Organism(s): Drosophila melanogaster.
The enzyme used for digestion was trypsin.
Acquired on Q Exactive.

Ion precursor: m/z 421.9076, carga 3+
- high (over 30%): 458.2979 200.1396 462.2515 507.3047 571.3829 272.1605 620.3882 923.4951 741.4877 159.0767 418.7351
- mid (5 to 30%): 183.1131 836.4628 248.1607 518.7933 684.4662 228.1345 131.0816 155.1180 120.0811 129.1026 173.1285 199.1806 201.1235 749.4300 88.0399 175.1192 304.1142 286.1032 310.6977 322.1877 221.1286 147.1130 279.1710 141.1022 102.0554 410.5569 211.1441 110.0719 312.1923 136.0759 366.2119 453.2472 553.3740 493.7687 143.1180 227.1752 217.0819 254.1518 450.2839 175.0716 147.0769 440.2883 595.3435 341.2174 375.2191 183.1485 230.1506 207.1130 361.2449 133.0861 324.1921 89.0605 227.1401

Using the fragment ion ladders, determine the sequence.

Precursor m/z 421.9076, charge 3+, neutral mass 1262.701 Da.

Stepping through the y ions from the C-terminus, beginning from water plus a proton (19.018):
y1 175.1192: +156.1014 = R
y2 322.1877: +147.0685 = F
y3 450.2839: +128.0962 = K
y4 507.3047: +57.0208 = G
y5 620.3882: +113.0835 = L/I
y6 749.4300: +129.0418 = E
y7 836.4628: +87.0328 = S
y8 923.4951: +87.0323 = S
From the final y ion to the full peptide (MH+): 340.21 = an unassigned stretch

b series, read from the N-terminus, starting from a proton (1.007):
b2 228.1345: +227.1272 = a gap that may be A + R, or L/I + N, or Q + V (this step gives no order)
b3 341.2174: +113.0829 = L/I

Putting the steps together: [227.1272 Da]LSSELGKFR. This is not a full sequence. L = Leu or Ile.

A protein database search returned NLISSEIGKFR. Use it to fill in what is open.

Gap 227.1272 -> NL (227.127)
The peptide's calculated mass is 1262.698 Da.

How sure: confident
Labelled peaks: 175.1192 y1, 322.1877 y2, 450.2839 y3, 507.3047 y4, 620.3882 y5, 310.6977 y5²⁺, 749.4300 y6, 375.2191 y6²⁺, 836.4628 y7, 418.7351 y7²⁺, 923.4951 y8, 462.2515 y8²⁺, 518.7933 y9²⁺, 228.1345 b2, 341.2174 b3, 366.2119 y6-H2O²⁺, 453.2472 y8-H2O²⁺, 324.1921 b3-NH3, 200.1396 a2, 147.0769 int SS-CO, 173.1285 int IS-CO, 175.0716 int SS, 183.1131 int IS-H2O, 199.1806 int LI-CO, 201.1235 int IS, 217.0819 int SE, 227.1752 int LI, 286.1032 int SSE-H2O, 304.1142 int SSE, 102.0554 imm E, 120.0811 imm F